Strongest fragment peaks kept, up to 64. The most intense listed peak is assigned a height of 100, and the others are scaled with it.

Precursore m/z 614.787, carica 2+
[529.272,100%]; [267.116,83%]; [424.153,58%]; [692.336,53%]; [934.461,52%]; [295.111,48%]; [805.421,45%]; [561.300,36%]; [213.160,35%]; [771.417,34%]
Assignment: M(ox)FELYPEQR (confidence 99%)
Molecular formula: C55H81N13O17S; Monoisotopic mass: 1227.5594 Da; Precursor neutral mass: 1227.559 Da
Peak identities:
[529.272,100%] <y4>; [267.116,83%] <a2>; [424.153,58%] <b3>; [692.336,53%] <y5>; [934.461,52%] <y7>; [295.111,48%] <b2>; [805.421,45%] <y6>; [561.300,36%] <unknown>; [213.160,35%] <unknown>; [771.417,34%] <unknown>

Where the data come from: Sample details: material: biological traces on historical clothing; extract: SDS-PAGE single band, trypsin digest. The enzyme used for digestion was trypsin. Analysis was carried out on Orbitrap Astral.